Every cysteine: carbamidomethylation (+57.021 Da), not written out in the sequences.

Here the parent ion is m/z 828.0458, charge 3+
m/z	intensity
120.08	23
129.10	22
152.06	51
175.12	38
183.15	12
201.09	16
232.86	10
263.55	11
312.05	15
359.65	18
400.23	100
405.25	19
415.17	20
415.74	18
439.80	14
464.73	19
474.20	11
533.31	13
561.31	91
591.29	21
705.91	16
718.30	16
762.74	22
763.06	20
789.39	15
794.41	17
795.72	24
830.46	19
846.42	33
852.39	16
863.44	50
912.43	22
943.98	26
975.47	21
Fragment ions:
400.23: y3+
561.31: b5+
175.12: y1+
120.08: imm(F)
912.43: y16-H3PO4++
591.29: y10-H3PO4++
975.47: b9+
415.17: int. PMAD
464.73: y7++
830.46: y7-H3PO4+
415.74: y7-H3PO4++
359.65: y5++
718.30: y5+
789.39: b7+
533.31: a5+
Proposed peptide: KGVEFPMADLDALS[Phospho]PIHT[Phospho]PQR
Match probability: 90%
Modified residues: phosphorylation on S14 and phosphorylation on T18; Precursor mass error: -0.4 ppm; Explained intensity: 53%; Cleavages seen: 7 of 20; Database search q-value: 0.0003; Species: Homo sapiens; Neutral mass: 2481.116 Da

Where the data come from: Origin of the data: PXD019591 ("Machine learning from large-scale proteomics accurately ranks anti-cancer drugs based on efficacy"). Species sampled: Homo sapiens. Recorded for this sample: material: cancer cell line. Peptides were generated by digestion with trypsin. Recorded on Q Exactive Plus.